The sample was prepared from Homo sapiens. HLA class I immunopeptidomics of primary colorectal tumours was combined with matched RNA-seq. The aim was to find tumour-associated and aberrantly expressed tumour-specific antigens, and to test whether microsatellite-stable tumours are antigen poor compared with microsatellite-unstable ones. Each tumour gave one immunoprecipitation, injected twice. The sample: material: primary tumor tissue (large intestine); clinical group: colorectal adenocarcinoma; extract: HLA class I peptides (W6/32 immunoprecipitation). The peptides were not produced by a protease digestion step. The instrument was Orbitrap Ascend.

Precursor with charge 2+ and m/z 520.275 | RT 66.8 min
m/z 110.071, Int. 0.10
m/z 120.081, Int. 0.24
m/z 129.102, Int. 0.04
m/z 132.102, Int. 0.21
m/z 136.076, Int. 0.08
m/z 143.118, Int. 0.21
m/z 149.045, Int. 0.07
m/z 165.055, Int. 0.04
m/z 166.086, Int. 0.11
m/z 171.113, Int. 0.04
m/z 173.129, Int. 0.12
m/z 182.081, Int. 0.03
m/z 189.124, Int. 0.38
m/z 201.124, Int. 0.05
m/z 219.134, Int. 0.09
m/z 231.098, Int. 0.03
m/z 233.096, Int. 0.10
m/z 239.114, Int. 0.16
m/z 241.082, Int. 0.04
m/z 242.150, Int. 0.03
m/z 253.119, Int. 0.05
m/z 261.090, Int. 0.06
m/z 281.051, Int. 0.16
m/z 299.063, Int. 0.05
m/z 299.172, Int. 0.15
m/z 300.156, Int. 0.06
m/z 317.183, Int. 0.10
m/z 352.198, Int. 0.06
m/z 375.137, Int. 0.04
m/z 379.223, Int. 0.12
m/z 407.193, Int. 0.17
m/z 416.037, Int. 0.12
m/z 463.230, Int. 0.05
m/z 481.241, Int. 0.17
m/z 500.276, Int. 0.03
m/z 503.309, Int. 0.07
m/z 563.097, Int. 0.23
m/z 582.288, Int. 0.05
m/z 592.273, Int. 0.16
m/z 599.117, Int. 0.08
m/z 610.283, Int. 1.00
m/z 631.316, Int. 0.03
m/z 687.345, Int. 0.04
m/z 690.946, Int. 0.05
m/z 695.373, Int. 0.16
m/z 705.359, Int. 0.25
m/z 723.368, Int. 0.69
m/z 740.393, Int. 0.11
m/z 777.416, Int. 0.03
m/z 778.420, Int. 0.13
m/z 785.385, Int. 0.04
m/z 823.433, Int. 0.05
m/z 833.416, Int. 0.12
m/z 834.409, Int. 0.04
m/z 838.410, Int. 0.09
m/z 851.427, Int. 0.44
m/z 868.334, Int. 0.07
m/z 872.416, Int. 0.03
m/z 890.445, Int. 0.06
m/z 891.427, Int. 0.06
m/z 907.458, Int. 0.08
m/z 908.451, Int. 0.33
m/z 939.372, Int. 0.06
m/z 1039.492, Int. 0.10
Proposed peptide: HTIEEIQGL, probability 99%
Elemental formula: C45H74N12O16 | Backbone bonds with an ion: 7 of 8 | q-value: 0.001 | Protein: Alpha-actinin-1 (ACTN1, P12814) | Location: 539-547 | Taxon: Homo sapiens
Annotation: 110.071 immonium H, 132.102 y(1), 171.113 y(2)-H2O, 189.124 y(2), 239.114 b(2), 242.150 IQ internal, 299.172 y(3)-H2O, 300.156 y(3)-NH3, 317.183 y(3), 352.198 b(3), 463.230 b(4)-H2O, 481.241 b(4), 582.288 a(5), 592.273 b(5)-H2O, 610.283 b(5), 695.373 a(6), 705.359 b(6)-H2O, 723.368 b(6), 823.433 a(7), 833.416 b(7)-H2O, 851.427 b(7), 890.445 b(8)-H2O, 891.427 b(8)-NH3, 908.451 b(8)